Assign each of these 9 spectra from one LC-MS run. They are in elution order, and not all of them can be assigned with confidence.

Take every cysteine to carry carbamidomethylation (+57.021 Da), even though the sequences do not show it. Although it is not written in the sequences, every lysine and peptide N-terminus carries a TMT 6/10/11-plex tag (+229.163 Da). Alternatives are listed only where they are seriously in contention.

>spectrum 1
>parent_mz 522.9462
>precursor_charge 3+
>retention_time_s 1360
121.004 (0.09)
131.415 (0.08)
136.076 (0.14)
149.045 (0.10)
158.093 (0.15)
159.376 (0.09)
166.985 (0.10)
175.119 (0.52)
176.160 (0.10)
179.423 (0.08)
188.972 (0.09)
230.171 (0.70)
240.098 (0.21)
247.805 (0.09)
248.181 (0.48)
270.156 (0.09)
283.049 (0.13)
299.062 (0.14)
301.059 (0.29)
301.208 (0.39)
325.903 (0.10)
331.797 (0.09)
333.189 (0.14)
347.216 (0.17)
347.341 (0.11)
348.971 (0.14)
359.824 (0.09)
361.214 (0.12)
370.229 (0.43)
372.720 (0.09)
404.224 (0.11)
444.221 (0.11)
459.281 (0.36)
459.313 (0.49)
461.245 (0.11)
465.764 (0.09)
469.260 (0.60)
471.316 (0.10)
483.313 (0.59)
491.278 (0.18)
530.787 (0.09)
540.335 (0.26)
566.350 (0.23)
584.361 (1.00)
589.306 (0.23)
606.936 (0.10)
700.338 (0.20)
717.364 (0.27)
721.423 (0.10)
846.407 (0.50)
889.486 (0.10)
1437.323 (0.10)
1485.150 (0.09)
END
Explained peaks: 175.119 [y1] | 333.189 [y3] | 461.245 [y4] | 589.306 [y5] | 717.364 [y6] | 846.407 [y7] | 301.208 [b1] | 370.229 [b2] | 483.313 [b3] | 584.361 [b4] | 721.423 [b5] | 361.214 [b5^2] | 158.093 [y1-17] | 444.221 [y4-17] | 700.338 [y6-17] | 566.350 [b4-18] | 230.171 [tag ion]
Assignment: AS[-18.0106]LTHEQQQSAR (0.90)
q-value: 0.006

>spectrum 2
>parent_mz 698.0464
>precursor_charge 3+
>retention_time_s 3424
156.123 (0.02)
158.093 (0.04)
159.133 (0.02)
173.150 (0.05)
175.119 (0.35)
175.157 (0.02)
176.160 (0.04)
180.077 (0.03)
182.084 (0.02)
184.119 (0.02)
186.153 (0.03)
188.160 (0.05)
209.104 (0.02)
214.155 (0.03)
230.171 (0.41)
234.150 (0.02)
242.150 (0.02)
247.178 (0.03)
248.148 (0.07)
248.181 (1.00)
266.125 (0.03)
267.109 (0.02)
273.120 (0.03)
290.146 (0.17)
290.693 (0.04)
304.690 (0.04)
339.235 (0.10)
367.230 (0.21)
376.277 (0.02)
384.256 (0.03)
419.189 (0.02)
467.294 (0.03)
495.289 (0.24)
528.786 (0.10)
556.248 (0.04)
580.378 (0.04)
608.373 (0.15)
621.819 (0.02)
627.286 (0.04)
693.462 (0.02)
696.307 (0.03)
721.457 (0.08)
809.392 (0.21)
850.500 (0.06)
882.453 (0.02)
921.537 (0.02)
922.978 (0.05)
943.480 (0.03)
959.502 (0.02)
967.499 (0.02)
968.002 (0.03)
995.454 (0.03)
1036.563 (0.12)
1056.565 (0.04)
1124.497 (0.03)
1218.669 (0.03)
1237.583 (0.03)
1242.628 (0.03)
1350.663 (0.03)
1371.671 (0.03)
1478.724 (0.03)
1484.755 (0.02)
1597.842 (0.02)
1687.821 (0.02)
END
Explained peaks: nothing assigned
Assignment: none found

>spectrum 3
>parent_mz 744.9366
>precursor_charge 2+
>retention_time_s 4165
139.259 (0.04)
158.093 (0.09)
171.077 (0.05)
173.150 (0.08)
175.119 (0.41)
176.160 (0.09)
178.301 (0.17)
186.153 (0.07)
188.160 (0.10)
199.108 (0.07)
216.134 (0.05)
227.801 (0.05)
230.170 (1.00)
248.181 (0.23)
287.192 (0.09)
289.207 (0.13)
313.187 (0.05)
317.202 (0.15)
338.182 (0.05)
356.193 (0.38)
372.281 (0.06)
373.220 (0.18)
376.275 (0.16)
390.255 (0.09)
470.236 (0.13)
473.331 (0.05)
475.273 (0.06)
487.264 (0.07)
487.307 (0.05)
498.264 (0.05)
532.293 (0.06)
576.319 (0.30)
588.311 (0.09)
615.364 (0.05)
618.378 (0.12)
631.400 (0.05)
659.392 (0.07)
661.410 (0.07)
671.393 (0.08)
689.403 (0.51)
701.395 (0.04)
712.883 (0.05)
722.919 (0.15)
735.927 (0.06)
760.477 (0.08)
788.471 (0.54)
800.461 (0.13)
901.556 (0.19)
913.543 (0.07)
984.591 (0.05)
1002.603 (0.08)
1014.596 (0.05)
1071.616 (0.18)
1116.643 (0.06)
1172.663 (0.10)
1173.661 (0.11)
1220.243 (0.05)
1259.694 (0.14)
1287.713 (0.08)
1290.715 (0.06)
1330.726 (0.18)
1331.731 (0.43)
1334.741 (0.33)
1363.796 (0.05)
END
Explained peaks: 175.119 [y1] | 373.220 [y3] | 487.264 [y4] | 588.311 [y5] | 701.395 [y6] | 800.461 [y7] | 913.543 [y8] | 1014.596 [y9] | 1071.616 [y10] | 1172.663 [y11] | 317.202 [b1] | 475.273 [b3] | 576.319 [b4] | 689.403 [b5] | 788.471 [b6] | 901.556 [b7] | 1002.603 [b8] | 1116.643 [b9] | 158.093 [y1-17] | 356.193 [y3-17] | 470.236 [y4-17] | 671.393 [b5-18] | 984.591 [b8-18] | 289.207 [a1] | 390.255 [a2] | 661.410 [a5] | 760.477 [a6] | 735.927 [p-18^2] | 199.108 [PT internal] | 230.170 [tag ion] | 1173.661 [y11 13C]
Assignment: STGTLVITNPTR (0.99)
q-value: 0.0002

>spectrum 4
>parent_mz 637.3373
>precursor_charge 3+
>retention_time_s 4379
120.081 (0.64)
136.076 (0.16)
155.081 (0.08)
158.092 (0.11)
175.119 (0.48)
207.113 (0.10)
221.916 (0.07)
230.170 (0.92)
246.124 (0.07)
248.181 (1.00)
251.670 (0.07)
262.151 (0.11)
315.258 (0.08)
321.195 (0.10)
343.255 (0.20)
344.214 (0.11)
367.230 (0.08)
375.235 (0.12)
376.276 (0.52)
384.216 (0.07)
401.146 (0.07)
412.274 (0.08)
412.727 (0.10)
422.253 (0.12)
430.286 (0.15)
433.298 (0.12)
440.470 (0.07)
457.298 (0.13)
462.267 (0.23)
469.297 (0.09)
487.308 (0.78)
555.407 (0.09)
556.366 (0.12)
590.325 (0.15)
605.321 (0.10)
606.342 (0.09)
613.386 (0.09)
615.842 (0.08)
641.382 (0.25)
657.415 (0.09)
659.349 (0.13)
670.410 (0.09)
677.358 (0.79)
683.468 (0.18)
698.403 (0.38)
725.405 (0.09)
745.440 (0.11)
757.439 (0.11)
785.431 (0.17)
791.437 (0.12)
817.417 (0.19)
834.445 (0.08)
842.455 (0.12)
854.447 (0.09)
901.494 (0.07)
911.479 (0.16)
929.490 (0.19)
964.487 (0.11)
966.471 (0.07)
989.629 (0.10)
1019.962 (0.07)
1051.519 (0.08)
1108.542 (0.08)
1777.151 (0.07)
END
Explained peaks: 175.119 [y1] | 262.151 [y2] | 375.235 [y3] | 462.267 [y4] | 834.445 [y7] | 343.255 [b1] | 430.286 [b2] | 487.308 [b3] | 641.382 [b5] | 698.403 [b6] | 785.431 [b7] | 842.455 [b8] | 929.490 [b9] | 158.092 [y1-17] | 817.417 [y7-17] | 964.487 [y8-17] | 1051.519 [y9-17] | 1108.542 [y10-17] | 412.274 [b2-18] | 469.297 [b3-18] | 911.479 [b9-18] | 315.258 [a1] | 613.386 [a5] | 670.410 [a6] | 757.439 [a7] | 901.494 [a9] | 155.081 [GP internal] | 120.081 [imm. F] | 230.170 [tag ion]
Assignment: LSGPGGSGSFRSQ[+0.9840]SLSR (0.90)

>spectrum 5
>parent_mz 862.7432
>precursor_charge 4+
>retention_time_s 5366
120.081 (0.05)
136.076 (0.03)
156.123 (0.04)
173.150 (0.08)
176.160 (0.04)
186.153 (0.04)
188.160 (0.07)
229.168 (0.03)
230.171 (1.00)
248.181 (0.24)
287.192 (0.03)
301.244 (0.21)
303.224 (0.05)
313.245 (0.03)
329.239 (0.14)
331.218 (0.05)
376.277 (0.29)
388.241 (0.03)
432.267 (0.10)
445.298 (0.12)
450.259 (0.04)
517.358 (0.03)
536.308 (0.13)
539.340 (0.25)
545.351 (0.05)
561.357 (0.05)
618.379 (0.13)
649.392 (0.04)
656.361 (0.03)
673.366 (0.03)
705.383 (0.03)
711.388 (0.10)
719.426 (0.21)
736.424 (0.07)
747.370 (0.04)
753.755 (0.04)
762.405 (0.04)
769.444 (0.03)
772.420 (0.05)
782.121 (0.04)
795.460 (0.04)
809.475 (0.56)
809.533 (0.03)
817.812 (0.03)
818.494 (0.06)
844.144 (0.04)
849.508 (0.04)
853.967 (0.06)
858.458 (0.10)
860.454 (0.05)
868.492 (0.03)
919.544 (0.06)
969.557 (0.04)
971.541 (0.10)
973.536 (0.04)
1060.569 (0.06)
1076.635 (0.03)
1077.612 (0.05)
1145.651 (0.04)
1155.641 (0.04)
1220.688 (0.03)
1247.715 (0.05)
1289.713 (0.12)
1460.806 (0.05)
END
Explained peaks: 376.277 [y1] | 561.357 [y3] | 719.426 [y5] | 818.494 [y6] | 919.544 [y7] | 1077.612 [y9] | 1247.715 [y11] | 618.379 [b3] | 772.420 [b5-18] | 1220.688 [b16-17^2] | 120.081 [imm. F] | 136.076 [imm. Y] | 230.171 [tag ion]
Assignment: QIFGDYKTTICGKGLSATVTGGQK with an M+1 precursor (0.45); alternatively Q[+0.9840]IFGDYKTTICGKGLSATVTGGQK (0.45)

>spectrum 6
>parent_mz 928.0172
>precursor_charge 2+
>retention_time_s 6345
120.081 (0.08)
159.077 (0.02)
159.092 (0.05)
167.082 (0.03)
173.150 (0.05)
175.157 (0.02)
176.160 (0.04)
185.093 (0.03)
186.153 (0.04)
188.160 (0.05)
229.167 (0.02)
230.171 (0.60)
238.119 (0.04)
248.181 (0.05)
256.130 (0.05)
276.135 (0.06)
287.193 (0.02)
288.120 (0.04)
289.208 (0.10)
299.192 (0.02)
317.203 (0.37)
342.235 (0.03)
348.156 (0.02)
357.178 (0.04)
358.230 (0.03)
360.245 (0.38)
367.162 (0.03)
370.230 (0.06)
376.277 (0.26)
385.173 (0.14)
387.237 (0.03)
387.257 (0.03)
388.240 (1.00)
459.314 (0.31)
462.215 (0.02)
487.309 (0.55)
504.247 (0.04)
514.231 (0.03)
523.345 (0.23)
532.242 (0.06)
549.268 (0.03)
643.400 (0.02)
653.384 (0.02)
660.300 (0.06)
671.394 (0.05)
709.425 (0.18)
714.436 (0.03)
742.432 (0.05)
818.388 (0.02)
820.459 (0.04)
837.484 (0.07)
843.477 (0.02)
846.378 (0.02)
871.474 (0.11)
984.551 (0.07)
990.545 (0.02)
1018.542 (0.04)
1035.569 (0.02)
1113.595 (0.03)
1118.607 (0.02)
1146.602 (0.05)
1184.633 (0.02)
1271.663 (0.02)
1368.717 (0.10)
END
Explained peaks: 376.277 [y1] | 523.345 [y2] | 709.425 [y3] | 837.484 [y4] | 984.551 [y5] | 1113.595 [y6] | 1184.633 [y7] | 1271.663 [y8] | 1368.717 [y9] | 317.203 [b1] | 388.240 [b2] | 487.309 [b3] | 671.394 [b5] | 742.432 [b6] | 871.474 [b7] | 1018.542 [b8] | 1146.602 [b9] | 820.459 [y4-17] | 370.230 [b2-18] | 653.384 [b5-18] | 289.208 [a1] | 360.245 [a2] | 459.314 [a3] | 643.400 [a5] | 714.436 [a6] | 843.477 [a7] | 990.545 [a8] | 1118.607 [a9] | 159.077 [SA internal] | 167.082 [PS-18 internal] | 185.093 [PS internal] | 238.119 [PSA-18 internal] | 256.130 [PSA internal] | 276.135 [FQ internal] | 288.120 [SAE internal] | 348.156 [AEF internal] | 385.173 [PSAE internal] | 462.215 [FQW internal] | 532.242 [PSAEF internal] | 660.300 [PSAEFQ internal] | 120.081 [imm. F] | 159.092 [imm. W] | 230.171 [tag ion]
Assignment: SAVPSAEFQWFK (0.99)
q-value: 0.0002

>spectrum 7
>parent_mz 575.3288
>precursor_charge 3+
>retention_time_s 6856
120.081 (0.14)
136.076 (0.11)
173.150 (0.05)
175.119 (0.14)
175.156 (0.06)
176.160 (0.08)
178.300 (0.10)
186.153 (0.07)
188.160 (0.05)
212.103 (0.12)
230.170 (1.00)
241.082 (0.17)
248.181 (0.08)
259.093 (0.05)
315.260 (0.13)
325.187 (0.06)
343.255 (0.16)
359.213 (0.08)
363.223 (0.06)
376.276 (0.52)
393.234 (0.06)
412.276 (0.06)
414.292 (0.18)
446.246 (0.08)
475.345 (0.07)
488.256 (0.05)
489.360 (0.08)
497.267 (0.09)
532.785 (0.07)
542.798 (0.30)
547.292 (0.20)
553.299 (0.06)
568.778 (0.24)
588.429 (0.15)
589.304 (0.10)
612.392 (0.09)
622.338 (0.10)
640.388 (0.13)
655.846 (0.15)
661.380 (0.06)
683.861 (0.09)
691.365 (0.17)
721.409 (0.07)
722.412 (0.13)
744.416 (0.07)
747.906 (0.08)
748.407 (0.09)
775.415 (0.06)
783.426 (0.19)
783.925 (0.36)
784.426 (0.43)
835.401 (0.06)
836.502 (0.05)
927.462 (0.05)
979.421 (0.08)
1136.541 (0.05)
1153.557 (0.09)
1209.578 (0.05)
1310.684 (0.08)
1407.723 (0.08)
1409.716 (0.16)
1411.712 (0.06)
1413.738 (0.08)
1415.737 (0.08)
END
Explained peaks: 376.276 [y1] | 475.345 [y2] | 588.429 [y3] | 363.223 [y4^2] | 542.798 [y7^2] | 1310.684 [y9] | 655.846 [y9^2] | 691.365 [y10^2] | 343.255 [b1] | 414.292 [b2] | 640.388 [b4] | 1136.541 [b8] | 315.260 [a1] | 612.392 [a4] | 230.170 [tag ion]
Assignment: LAPEVMEDLVK with a sodium ion in place of a proton (+21.982 Da); the site is not settled (0.90)

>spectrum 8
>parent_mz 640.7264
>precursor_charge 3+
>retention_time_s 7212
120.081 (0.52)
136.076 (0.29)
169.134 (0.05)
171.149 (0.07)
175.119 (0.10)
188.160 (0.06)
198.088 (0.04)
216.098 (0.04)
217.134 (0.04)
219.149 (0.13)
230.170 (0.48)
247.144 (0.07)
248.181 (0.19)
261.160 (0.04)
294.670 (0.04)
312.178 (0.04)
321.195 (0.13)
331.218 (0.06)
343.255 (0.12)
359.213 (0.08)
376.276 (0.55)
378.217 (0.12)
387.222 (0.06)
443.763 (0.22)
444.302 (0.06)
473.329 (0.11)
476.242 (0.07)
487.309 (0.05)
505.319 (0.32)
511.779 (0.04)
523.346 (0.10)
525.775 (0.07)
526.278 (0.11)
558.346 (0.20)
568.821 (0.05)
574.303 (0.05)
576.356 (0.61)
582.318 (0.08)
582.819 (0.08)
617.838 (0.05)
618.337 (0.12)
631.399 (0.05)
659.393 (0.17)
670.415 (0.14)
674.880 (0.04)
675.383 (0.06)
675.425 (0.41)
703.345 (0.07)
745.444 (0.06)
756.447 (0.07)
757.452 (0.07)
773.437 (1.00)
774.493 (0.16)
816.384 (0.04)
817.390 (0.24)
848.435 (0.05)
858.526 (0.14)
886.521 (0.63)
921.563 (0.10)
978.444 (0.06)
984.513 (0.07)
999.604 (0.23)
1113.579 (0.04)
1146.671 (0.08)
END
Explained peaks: 376.276 [y1] | 505.319 [y2] | 576.356 [y3] | 675.425 [y4] | 774.493 [y5] | 921.563 [y6] | 343.255 [b1] | 444.302 [b2] | 558.346 [b3] | 659.393 [b4] | 773.437 [b5] | 886.521 [b6] | 999.604 [b7] | 1146.671 [b8] | 487.309 [y2-18] | 631.399 [a4] | 745.444 [a5] | 858.526 [a6] | 198.088 [TN-18 internal] | 216.098 [TN internal] | 219.149 [FV-28 internal] | 247.144 [FV internal] | 261.160 [LF internal] | 120.081 [imm. F] | 230.170 [tag ion]
Assignment: LTNTNLLFVVAEK (0.99)
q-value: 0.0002

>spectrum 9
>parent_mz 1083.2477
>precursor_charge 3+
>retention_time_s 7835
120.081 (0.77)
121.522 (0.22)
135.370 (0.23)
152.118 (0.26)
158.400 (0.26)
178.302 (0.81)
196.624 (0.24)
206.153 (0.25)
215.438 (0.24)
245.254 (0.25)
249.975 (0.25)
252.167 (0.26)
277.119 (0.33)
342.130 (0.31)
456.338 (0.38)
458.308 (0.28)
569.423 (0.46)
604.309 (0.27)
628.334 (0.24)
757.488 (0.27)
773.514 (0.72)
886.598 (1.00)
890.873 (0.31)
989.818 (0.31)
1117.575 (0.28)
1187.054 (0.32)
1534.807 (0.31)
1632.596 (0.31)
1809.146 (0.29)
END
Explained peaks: 458.308 [y4] | 456.338 [b2] | 569.423 [b3] | 773.514 [b5] | 886.598 [b6] | 120.081 [imm. F]
Assignment: ILIFGLFEETALAAFLSYCPGMDVALR with an M+1 precursor (0.60); alternatively anything else (0.40)

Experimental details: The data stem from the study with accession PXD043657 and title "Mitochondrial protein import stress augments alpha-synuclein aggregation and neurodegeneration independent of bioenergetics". Taxon: Mus musculus. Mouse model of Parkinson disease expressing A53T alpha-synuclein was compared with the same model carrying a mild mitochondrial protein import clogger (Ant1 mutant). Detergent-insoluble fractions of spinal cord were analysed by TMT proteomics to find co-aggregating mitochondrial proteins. Protease: trypsin. The experiment used Orbitrap Fusion Lumos as its mass spectrometer.